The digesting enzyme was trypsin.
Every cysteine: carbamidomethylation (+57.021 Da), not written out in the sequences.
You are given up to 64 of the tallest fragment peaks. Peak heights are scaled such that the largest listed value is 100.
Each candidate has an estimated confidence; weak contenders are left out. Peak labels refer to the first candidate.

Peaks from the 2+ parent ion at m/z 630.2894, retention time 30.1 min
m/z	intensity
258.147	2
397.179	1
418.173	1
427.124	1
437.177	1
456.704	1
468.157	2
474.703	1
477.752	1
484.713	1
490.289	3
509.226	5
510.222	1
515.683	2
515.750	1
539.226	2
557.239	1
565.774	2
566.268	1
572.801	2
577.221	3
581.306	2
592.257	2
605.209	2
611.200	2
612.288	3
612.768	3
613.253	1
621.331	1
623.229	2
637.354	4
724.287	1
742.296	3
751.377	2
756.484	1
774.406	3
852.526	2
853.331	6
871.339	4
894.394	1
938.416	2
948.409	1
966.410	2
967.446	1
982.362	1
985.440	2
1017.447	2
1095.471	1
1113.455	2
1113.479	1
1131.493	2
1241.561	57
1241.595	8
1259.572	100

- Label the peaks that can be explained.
  490.289,y4+
637.354,y5+
774.406,y6+
1017.447,y7+
509.226,y7++
565.774,y8++
623.229,b4+
871.339,b6+
1113.455,b8+
557.239,b8++
258.147,y2-H2O+
468.157,b3-H2O+
605.209,b4-H2O+
853.331,b6-H2O+
966.410,b7-H2O+
1095.471,b8-H2O+
581.306,parent-H3PO4++
1259.572,parent+

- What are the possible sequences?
  EIY[Phospho]HFTLEK
Certainty: 99%

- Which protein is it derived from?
  COP9 signalosome complex subunit 4 (COPS4, Q9BT78), residues 83 to 91.

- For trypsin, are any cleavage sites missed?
  Zero.

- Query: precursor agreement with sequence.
  theoretical_mz=630.2890; error=+0.6 ppm.

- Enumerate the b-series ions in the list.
  b4, b6 and b8.